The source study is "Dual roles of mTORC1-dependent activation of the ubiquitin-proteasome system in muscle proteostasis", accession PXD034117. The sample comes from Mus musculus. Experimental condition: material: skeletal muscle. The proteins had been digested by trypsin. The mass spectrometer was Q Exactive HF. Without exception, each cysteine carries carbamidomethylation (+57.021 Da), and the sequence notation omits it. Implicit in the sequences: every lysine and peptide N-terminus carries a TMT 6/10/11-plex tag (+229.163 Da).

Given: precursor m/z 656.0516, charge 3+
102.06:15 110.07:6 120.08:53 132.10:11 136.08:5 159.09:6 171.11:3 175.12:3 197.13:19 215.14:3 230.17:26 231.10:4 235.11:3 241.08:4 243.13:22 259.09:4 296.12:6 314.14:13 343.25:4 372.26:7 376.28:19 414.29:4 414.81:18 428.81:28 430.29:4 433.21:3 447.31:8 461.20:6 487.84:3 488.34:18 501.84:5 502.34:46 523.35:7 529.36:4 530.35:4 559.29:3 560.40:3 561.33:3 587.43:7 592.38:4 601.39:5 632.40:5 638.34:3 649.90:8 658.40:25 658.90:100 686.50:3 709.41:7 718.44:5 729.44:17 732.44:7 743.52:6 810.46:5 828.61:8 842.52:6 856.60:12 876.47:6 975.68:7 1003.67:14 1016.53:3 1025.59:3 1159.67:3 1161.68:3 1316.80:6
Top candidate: KVGLFPTDFLEEI
Est. probability: 99%
Modified residues: only the fixed ones; Formula: C88[13C]8H150N16[15N]2O25; Intensity explained: 64%; Bond coverage: 9 of 12; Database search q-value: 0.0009; Order not fixed by the main ion series: P6-T7, L10-E12
Fragment assignments:
658.90 → b8(2+)
120.08 → imm. F
502.34 → b5(2+)
428.81 → b4(2+)
230.17 → tag ion
243.13 → y2-H2O
102.06 → imm. E
1003.67 → b5
314.14 → PTD internal
856.60 → b4
132.10 → y1
649.90 → b8-H2O(2+)
828.61 → a4
372.26 → b3(2+)
587.43 → b1
732.44 → b9(2+)
975.68 → a5
743.52 → b3
1316.80 → b8
461.20 → FPTD internal
296.12 → PTD-H2O internal
601.39 → b7(2+)
592.38 → b7-H2O(2+)
241.08 → EE-H2O internal
259.09 → EE internal
231.10 → EE-CO internal
171.11 → GL internal
686.50 → b2